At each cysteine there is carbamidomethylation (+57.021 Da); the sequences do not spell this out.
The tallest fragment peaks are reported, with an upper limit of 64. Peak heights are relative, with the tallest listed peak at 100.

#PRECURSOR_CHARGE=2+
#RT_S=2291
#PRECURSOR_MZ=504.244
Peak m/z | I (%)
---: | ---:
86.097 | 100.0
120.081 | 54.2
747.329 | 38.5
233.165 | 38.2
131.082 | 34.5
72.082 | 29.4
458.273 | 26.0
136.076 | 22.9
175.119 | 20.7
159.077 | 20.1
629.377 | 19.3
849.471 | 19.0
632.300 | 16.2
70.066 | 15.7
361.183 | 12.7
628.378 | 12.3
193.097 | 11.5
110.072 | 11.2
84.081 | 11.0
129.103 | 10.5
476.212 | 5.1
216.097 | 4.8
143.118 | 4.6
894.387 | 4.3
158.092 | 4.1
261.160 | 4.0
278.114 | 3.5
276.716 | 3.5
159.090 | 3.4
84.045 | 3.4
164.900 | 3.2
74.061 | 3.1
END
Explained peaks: 72.082 immonium V | 84.045 immonium E-H2O | 86.097 immonium L/I | 120.081 immonium F | 158.092 y1-NH3 | 175.119 y1 | 233.165 a2 | 261.160 b2 | 361.183 y3 | 476.212 y4 | 632.300 y6 | 747.329 y7
Match: LFDGVDGER [0.99]
Modifications: none | Theoretical neutral mass: 1006.4720 Da | Stretches of unproven order: L1-F2, G4-V5, G7-E8

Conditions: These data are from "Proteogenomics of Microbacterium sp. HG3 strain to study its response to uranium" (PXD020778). Organism of origin: Microbacterium sp. Recorded for this sample: strain: HG3. Digestion protease: trypsin. Measurements were performed with Q Exactive HF as the instrument.